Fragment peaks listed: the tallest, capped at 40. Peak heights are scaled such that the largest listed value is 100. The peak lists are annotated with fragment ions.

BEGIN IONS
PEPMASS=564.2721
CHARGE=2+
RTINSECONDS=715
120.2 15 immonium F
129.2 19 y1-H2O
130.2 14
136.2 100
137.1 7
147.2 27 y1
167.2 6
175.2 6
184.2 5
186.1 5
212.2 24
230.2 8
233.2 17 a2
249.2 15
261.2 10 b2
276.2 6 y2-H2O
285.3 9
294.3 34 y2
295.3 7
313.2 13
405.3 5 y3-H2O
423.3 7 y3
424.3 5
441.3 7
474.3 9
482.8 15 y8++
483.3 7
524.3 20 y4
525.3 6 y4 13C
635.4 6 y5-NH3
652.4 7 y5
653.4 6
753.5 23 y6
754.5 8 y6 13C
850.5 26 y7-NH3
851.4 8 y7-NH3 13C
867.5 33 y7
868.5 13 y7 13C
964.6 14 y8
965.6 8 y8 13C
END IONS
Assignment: YPNTQTEFK (very high)
Mods: none | Theoretical neutral mass: 1126.5295 Da | Matched intensity: 56% | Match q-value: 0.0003 | Source protein: Adipocyte plasma membrane-associated protein (LOC552536, A0A7M7GAJ0) | Protein's organism: Apis mellifera | Precursor neutral mass: 1126.530 Da | Order not shown by the fragments: none

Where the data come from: The sample analysed here came from Apis mellifera. The sample: material: hemocytes; extract: cell-surface tryptic shaving peptides. Proteolytic enzyme: trypsin. Mass spectrometer Orbitrap Exploris 240, fragmentation HCD. Fragments were measured at unit resolution, so match them within 0.5 m/z.